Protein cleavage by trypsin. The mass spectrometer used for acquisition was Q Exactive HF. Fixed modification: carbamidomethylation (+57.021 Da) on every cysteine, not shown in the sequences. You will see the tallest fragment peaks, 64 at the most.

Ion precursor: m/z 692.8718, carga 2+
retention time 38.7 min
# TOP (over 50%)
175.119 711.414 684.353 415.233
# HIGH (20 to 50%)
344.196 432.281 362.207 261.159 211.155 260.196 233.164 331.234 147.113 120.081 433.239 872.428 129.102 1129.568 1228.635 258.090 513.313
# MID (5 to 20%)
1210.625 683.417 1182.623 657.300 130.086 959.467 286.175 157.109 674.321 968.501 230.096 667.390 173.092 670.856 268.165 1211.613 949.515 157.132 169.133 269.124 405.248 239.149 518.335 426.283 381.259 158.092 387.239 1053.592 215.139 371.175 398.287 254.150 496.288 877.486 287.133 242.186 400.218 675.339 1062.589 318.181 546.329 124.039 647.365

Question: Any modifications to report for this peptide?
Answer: No, none.

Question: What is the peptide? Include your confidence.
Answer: RVGLSPTPCLER - 0.99

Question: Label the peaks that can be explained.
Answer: y1 175.119; b7 711.414; parent-NH3(2+) 684.353; y7 872.428; y10 1129.568; y11 1228.635; b5 513.313; b11 1210.625; a7 683.417; a11 1182.623; y5-NH3 657.300; y8 959.467; y1-H2O 157.109; b9 968.501; y11-NH3 1211.613; b2-NH3 239.149; b4 426.283; y1-NH3 158.092; int. PCL 371.175; a4 398.287; b5-NH3 496.288; y2-NH3 287.133; y3-NH3 400.218

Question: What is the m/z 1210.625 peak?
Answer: m/z 1210.625: b11, the first 11 residues (RVGLSPTPCLE), charge 1+.